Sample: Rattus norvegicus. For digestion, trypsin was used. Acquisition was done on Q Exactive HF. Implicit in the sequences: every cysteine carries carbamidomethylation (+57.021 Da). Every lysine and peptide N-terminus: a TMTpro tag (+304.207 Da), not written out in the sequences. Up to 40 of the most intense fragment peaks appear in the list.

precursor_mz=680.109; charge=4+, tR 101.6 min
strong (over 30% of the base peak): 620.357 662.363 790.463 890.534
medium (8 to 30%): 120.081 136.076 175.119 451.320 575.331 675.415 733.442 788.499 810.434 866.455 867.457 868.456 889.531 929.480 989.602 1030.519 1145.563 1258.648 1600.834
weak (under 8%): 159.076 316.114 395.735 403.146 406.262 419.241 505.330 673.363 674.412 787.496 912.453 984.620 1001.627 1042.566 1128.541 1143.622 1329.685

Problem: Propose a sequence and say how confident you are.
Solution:
1. TVDIGVVSAEDALNYGFSGVMLR (very strong)

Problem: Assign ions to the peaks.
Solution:
175.119 → y1
419.241 → y3
575.331 → y5
662.363 → y6
866.455 → y8
406.262 → b1
505.330 → b2
620.357 → b3
733.442 → b4
790.463 → b5
889.531 → b6
159.076 → internal-SA
316.114 → internal-AED
403.146 → internal-SAED
120.081 → immonium F
136.076 → immonium Y

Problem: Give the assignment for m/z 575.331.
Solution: Peak m/z 575.331 -> y5: the last 5 residues (GVMLR), charge 1+.